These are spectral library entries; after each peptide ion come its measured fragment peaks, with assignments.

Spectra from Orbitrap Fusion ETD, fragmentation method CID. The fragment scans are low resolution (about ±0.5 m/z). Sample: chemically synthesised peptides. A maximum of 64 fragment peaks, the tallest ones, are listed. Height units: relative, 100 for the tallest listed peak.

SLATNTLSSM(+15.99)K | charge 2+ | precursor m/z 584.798
246.11/5
258.06/9
294.09/9 y(2)
322.09/17
340.09/22
341.13/8
381.06/9 y(3)
403.08/10
427.52/8
439.18/8
447.19/5
454.19/5
457.17/5
461.38/5
462.28/7
468.14/11 y(4)
470.26/9
471.17/6
475.41/8
476.15/5
479.39/4
484.50/9
485.13/6
488.23/9
492.48/7
493.23/4
497.36/17
498.29/5
499.25/5
500.27/9
505.82/7
509.29/4
528.03/6
528.99/5
531.24/6
539.28/5
541.21/6 y(10)++
543.14/4
552.70/26
553.82/5
556.34/36
557.15/12
558.16/7
560.96/4
562.36/10
563.51/5
566.32/35
567.19/36
568.16/10
569.34/5
570.35/4
575.57/100 p-H2O++
576.29/42
644.44/6
683.30/6 b(7)-H2O
745.34/8
746.41/7
796.25/8 y(7)
854.33/6
892.50/5
897.32/10 y(8)
968.31/18 y(9)
969.36/8 y(9) isotope
1022.37/6 b(10)
Match confidence: 0.99

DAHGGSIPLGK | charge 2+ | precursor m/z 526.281
204.09/5 y(2)
209.06/3
296.06/3 a(3)
306.09/5 b(3)-H2O
324.06/14 b(3)
370.12/3
371.10/2
381.10/5 b(4)
389.19/2
396.26/4 y(4)-H2O
397.20/2
414.20/25 y(4)
415.14/4 y(4) isotope
424.33/3
430.29/8
433.10/100 y(9)++
433.85/21
438.16/3 b(5)
440.32/3
441.22/5
451.26/8
451.97/4
463.14/4
468.81/37 y(10)++
473.92/3
483.29/3
489.14/3
490.02/4
494.23/10
495.33/2
497.46/4
498.36/13
499.51/3
503.55/4
504.33/3
505.08/4
507.31/6
508.40/32
509.18/12
510.31/3
514.02/2
517.05/59 p-H2O++
517.80/34
520.15/3
614.40/2 y(6)
620.21/12 b(7)-H2O
621.22/3 b(7)-H2O isotope
638.24/12 b(7)
663.28/6
671.30/12 y(7)
672.29/3 y(7) isotope
681.26/6
682.31/4
696.25/3
728.35/51 y(8)
729.36/12 y(8) isotope
768.22/2
775.21/3
776.29/3
848.30/9 b(9)
864.34/3
865.42/3
867.35/2
905.34/5 b(10)
Match confidence: 0.99

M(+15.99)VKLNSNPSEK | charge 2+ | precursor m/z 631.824
209.03/6
219.04/7 a(2)
239.01/5
406.13/7
422.05/4
424.24/6
442.15/4 y(4)-H2O
460.21/16 y(4)
488.27/6 b(4)
508.76/15 y(9)++
509.40/4
515.32/4
525.10/5
532.20/4
558.42/4
568.32/7
574.27/10 y(5)
575.60/19
578.03/8
582.84/6
586.30/8
587.51/5
591.18/11
591.82/9
594.40/8
595.39/10
596.16/11
599.68/61
600.36/30
601.36/7
602.25/5 b(5)
603.33/6
604.44/10
605.33/6
609.41/5
610.24/5
613.55/42
614.25/23
615.17/5
622.45/100 p-H2O++
623.25/49
661.18/7 y(6)
666.24/4
668.18/5
775.29/23 y(7)
776.25/6 y(7) isotope
803.30/11 b(7)
856.29/4
857.30/5
858.30/4
888.33/30 y(8)
889.36/7 y(8) isotope
894.25/4
921.35/4
952.34/5
953.30/4
982.33/9
1016.40/11 y(9)
1023.34/11
1024.39/8
1052.37/7
1053.35/23
1054.38/7
1116.41/8 b(10)
Match confidence: 0.99

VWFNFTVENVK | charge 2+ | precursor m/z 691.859
241.07/1
246.13/2 y(2)
258.03/8 a(2)
286.06/31 b(2)
343.10/2
360.19/10 y(3)
388.14/2
433.18/7 b(3)
471.23/3 y(4)-H2O
489.20/21 y(4)
490.17/3 y(4) isotope
502.11/2
508.21/1
525.13/2
526.27/2
530.27/2 b(4)-NH3
543.22/4
547.11/11 b(4)
548.31/2
549.34/5 y(9)++
588.22/14 y(5)
604.34/3
633.92/3
642.27/11 y(10)++
649.24/4
650.43/2
654.77/2
663.73/21
666.13/5
669.21/2
672.32/2
673.47/4
674.46/7
677.20/6 b(5)-NH3
679.26/1
682.95/25 p-H2O++
683.77/5
777.26/2 b(6)-H2O
778.31/4 b(6)-NH3
795.31/4 b(6)
796.41/2 b(6) isotope
807.27/2
836.31/18 y(7)
837.40/3 y(7) isotope
859.32/3
876.33/6 b(7)-H2O
877.35/5
894.34/7 b(7)
895.32/1 b(7) isotope
950.36/33 y(8)
951.38/9 y(8) isotope
1005.38/2 b(8)-H2O
1006.36/4 b(8)-NH3
1023.33/6 b(8)
1079.41/3 y(9)-H2O
1080.38/5 y(9)-NH3
1081.38/2 y(9)-NH3 isotope
1097.42/100 y(9)
1098.45/26 y(9) isotope
1099.57/2
1137.43/4 b(9)
1219.55/3 b(10)-NH3
1236.49/8 b(10)
1237.55/2 b(10) isotope
Match confidence: 0.99